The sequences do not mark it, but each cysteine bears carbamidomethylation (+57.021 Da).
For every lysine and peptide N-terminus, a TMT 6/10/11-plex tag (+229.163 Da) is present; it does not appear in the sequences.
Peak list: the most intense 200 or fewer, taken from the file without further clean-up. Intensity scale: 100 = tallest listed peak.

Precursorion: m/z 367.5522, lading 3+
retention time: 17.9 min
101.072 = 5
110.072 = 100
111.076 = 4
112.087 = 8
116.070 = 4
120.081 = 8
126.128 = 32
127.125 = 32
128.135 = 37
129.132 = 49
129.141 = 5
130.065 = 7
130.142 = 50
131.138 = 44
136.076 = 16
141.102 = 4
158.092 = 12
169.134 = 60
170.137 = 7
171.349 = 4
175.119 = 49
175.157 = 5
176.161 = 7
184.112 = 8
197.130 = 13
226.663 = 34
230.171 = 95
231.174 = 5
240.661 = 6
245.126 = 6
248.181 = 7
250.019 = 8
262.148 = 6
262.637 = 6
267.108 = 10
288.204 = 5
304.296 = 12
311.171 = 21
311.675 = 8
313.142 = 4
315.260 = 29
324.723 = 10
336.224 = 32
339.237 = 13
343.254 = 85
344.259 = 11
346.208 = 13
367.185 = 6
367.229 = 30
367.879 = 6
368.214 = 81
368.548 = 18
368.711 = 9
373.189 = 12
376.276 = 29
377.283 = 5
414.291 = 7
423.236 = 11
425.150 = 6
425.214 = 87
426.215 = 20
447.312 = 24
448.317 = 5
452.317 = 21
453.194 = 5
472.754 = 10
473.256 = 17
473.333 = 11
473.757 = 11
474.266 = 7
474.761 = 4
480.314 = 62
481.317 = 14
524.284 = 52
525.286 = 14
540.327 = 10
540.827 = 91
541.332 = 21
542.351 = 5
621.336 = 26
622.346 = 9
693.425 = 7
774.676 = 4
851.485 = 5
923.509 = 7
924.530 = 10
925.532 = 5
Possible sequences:
- LHPVYSR, almost certain
Molecular formula: C48[13C]4H82N13[15N]O12
Monoisotopic mass: 1099.6341 Da
Cleavages seen: 6 of 6
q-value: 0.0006
Protein match: Inositol hexakisphosphate and diphosphoinositol-pentakisphosphate kinase (Ppip5k2, A0ABK0LQY2)
Protein positions: 802-808
Species: Rattus norvegicus
Marked peaks:
y1: 175.119
y2: 262.148
y3: 425.214
y4: 524.284
y5: 621.336
y5^2: 311.171
b1: 343.254
b2: 480.314
b2^2: 240.661
y1-NH3: 158.092
y2-NH3: 245.126
a1: 315.260
a2: 452.317
PV-CO internal: 169.134
PV internal: 197.130
immonium H: 110.072
immonium R-NH3: 112.087
immonium Y: 136.076
tag ion: 230.171
tag reporter: 126.128
tag reporter: 127.125
tag reporter: 128.135
tag reporter: 129.132
tag reporter: 129.141
tag reporter: 130.142
tag reporter: 131.138
immonium H iso1: 111.076
PV-CO internal iso1: 170.137
tag ion iso1: 231.174
y5^2 iso1: 311.675
b1 iso1: 344.259
y3 iso1: 426.215
b2 iso1: 481.317
y4 iso1: 525.286

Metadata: In terms of species, the sample is from Rattus norvegicus. The sample: material: adenohypophysis; multiplexed conditions: negative control and GnRH (gonadorelin) treated. Cleaved with trypsin. The instrument was Q Exactive HF, and the fragmentation method was HCD.